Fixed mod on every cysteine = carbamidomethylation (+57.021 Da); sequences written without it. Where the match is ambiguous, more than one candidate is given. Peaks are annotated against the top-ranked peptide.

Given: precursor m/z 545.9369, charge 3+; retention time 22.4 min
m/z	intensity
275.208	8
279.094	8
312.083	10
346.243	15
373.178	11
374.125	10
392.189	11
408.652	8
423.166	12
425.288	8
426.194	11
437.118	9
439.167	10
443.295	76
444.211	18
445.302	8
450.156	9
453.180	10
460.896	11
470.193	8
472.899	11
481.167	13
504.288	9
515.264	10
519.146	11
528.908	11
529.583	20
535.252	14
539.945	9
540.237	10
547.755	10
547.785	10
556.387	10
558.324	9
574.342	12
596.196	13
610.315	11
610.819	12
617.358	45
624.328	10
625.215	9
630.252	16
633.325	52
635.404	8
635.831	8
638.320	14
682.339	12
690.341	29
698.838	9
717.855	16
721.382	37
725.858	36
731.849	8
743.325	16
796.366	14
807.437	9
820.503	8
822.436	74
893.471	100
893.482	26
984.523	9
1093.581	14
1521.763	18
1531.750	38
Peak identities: 275.208: y2, 346.243: y3, 443.295: y4, 558.324: y5, 721.382: y6, 822.436: y7, 893.471: y8, 1093.581: y10, 633.325: y12++, 690.341: y13++, 725.858: y14++, 1521.763: y15, 630.252: b7, 743.325: b8, 425.288: y4-H2O, 624.328: y12-H2O++, 796.366: b9-H2O
Candidate: NAANN(deam)GSIATYDPAKK (90%)
Elemental formula: C69H110N20O26
Calculated mass: 1634.7900 Da
Precursor mass error: -0.7 ppm
Share of listed intensity explained: 48%
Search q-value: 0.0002
Measured neutral mass: 1634.789 Da
Residues the ladder does not order: N5-G6

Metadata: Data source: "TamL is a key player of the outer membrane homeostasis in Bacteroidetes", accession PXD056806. The specimen is from Flavobacterium johnsoniae. The sample: medium: CYE medium. Enzyme: trypsin. Instrument | timsTOF Pro.